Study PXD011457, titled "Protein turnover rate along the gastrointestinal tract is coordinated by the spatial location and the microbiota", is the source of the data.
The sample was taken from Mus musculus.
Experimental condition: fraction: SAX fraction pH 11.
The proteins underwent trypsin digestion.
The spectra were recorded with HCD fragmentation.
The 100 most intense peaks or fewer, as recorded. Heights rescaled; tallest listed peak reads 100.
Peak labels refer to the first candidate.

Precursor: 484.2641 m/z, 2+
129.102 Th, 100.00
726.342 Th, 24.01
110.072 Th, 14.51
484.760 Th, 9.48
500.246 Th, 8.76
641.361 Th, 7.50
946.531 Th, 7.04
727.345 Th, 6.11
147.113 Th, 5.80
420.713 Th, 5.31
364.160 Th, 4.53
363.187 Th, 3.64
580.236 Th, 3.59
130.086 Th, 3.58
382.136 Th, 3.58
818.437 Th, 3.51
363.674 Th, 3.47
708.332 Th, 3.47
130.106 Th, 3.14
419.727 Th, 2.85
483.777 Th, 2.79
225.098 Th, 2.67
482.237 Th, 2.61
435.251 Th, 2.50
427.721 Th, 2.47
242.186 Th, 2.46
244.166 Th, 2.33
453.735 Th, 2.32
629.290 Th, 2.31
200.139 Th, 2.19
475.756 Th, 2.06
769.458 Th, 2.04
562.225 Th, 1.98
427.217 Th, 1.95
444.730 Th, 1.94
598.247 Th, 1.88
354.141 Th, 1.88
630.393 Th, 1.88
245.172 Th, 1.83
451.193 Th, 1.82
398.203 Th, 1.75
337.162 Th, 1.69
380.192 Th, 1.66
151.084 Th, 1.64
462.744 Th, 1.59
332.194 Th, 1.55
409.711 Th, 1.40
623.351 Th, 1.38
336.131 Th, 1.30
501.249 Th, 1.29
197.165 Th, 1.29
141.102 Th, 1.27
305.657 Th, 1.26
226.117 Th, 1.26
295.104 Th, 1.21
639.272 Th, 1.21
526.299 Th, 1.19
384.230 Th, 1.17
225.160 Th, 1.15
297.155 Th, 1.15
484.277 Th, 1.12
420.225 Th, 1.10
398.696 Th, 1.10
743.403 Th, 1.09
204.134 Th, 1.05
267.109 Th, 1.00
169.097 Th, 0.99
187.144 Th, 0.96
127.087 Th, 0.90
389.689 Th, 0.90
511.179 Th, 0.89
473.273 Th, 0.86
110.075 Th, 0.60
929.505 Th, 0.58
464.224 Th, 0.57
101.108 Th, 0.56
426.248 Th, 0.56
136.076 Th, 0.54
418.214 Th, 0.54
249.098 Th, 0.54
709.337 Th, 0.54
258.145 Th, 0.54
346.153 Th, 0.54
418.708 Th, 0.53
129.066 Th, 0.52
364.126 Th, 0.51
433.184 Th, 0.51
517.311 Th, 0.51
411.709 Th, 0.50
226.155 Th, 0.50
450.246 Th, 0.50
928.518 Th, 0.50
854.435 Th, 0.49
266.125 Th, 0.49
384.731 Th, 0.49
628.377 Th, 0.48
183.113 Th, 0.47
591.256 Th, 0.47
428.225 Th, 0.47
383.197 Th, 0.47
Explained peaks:
  147.113 y1 +K
  363.187 y3 +SE
  500.246 y4 +H
  629.290 y5 +E
  726.342 y6 +P
  363.674 y6++
  854.435 y7 +K
  427.721 y7++
  242.186 b2 +IK
  129.102 y1-H2O
  130.086 y1-NH3
  258.145 y2-H2O
  482.237 y4-H2O
  708.332 y6-H2O
  225.160 b2-NH3
  475.756 precursor-NH3++
  336.131 int EHS-H2O
  346.153 int PEH-H2O
  354.141 int EHS
  364.160 int PEH
  451.193 int PEHS
  580.236 int PEHSE
  101.108 immonium K
  110.072 immonium H
  130.106 y1-H2O isotope
  428.225 y7++ isotope
  501.249 y4 isotope
  709.337 y6-H2O isotope
  727.345 y6 isotope
Proposed sequence: IKPEHSEK (0.99)
Molecular formula: C42H70N12O14
Matched intensity: 64%
Backbone bonds with an ion: 6 of 7
Source protein: Calpastatin (Cast, P51125)
Position in protein: 677-684
Neutral mass: 966.514 Da